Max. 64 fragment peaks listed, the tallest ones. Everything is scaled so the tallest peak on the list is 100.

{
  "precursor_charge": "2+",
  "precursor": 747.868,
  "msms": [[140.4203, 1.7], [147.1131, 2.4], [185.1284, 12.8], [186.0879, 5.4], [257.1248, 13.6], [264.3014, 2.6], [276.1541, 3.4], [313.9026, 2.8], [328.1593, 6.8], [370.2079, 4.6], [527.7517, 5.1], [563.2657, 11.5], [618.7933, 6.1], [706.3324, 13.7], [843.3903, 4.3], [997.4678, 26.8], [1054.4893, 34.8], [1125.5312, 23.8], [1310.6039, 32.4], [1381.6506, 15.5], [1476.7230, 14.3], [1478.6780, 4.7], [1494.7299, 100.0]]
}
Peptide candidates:
- IAGQAGPGHSNTQEK - near certain
Chemical formula: C61H99N21O23
Monoisotopic mass: 1493.7223 Da
Source protein: Ribonucleoprotein PTB-binding 2 (RAVER2, Q9HCJ3)
Protein's organism: Homo sapiens
Observed mass: 1493.721 Da
Stretches of unproven order: G3-Q4, P7-G8, S10-Q13
Explained peaks:
147.1131 y1
185.1284 b2
186.0879 internal GQ
257.1248 internal AGQ
276.1541 y2
328.1593 internal AGQA
370.2079 b4
527.7517 y10^2
563.2657 y11^2
618.7933 y12-NH3^2
706.3324 y6
843.3903 y7
997.4678 y9
1054.4893 y10
1125.5312 y11
1310.6039 y13
1381.6506 y14
1494.7299 precursor

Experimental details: Taxonomy: Homo sapiens. Sample conditions: strain: LS174T; material: colon epithelial cell line. The proteins had been digested by trypsin. The instrument in this experiment was Q Exactive. Note that fragments of known charge are reported as if singly charged.